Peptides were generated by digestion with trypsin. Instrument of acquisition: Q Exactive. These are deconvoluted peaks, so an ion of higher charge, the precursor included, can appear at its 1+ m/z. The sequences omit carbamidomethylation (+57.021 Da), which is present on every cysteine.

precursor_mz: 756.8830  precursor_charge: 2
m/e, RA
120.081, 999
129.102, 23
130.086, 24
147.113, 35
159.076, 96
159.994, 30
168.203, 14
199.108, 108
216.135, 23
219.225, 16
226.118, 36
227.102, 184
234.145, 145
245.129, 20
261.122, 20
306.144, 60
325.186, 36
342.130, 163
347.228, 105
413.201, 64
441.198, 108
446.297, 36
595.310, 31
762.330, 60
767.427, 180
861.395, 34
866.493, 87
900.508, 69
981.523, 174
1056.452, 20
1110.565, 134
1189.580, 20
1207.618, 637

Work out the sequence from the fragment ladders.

At charge 2+, a precursor m/z of 756.8830 gives a neutral mass of 1511.751 Da.

Reading from the C-terminal end, the y series starts at water plus a proton (19.018):
y1 147.113: +128.095 = K
y2 234.145: +87.032 = S
y3 347.228: +113.083 = L/I
y4 446.297: +99.069 = V
y ion 767.427: +321.130 = an open gap
y ion 866.493: +99.066 = V
y ion 981.523: +115.030 = D
y ion 1110.565: +129.042 = E
y ion 1207.618: +97.053 = P
Mass difference, last y ion to MH+: 305.14 = an open gap

Take a proton (1.007) as the start and read the b series from the N-terminus:
b2 159.076: +158.069 = a mass that would fit A + S, or G + T
b3 306.144: +147.068 = F

These steps get as far as <gap 158.069>FPEDV<gap 321.130>VLSK, leaving the gaps open. L is written for L/I.

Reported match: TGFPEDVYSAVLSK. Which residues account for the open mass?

- TG: calculated 158.069, observed 158.069
- YSA: calculated 321.132, observed 321.130
Whole peptide: calculated 1511.751 Da, measured 1511.751.

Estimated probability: 99%
Peak labels: y1 +K = 147.113 | y2 +S = 234.145 | y3 +L = 347.228 | y4 +V = 446.297 | y7 +YSA = 767.427 | y8 +V = 866.493 | y9 +D = 981.523 | y10 +E = 1110.565 | y11 +P = 1207.618 | b2 +TG = 159.076 | b3 +F = 306.144 | y1-18 = 129.102 | y1-17 = 130.086 | y2-18 = 216.135 | y11-18^2 = 595.310 | int(PE-28) = 199.108 | int(PE) = 227.102 | int(FP) = 245.129 | int(PED) = 342.130 | int(PEDV) = 441.198 | Imm-F = 120.081